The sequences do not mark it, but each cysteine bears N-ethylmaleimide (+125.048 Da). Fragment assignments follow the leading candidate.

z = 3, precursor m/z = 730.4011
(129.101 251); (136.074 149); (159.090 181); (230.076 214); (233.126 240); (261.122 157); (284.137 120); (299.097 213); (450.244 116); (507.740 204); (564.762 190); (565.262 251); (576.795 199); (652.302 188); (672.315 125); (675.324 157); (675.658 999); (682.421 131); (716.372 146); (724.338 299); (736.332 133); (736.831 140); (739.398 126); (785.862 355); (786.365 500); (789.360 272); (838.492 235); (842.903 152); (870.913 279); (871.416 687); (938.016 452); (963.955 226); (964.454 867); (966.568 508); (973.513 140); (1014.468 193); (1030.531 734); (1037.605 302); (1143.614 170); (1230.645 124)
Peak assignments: {"y(10)": 966.568, "y(19) 2+": 938.016, "y(11)": 1037.605, "y(1)-H2O": 129.101, "b(11) 2+": 576.795, "y(6)": 682.421, "b(7)": 739.398}
Ranked matches:
1) ADKPVEVVENAAGAGVLTHALK (toss-up, 60%)
Probably mixed in: YPWGIVEVDNPQHSDFQR/3 at m/z 729.68, with b(2) 261.122, y(3) 450.244, y(5) 652.302, b(6) 716.372, y(6) 789.360, y(8) 1014.468

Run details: The study covers Yarrowia lipolytica and Rhodotorula toruloides. The sample: strain: IFO0880; material: cells; method: label-free data-dependent acquisition, Orbitrap Fusion Lumos. Digested with trypsin. The spectra were recorded with HCD fragmentation.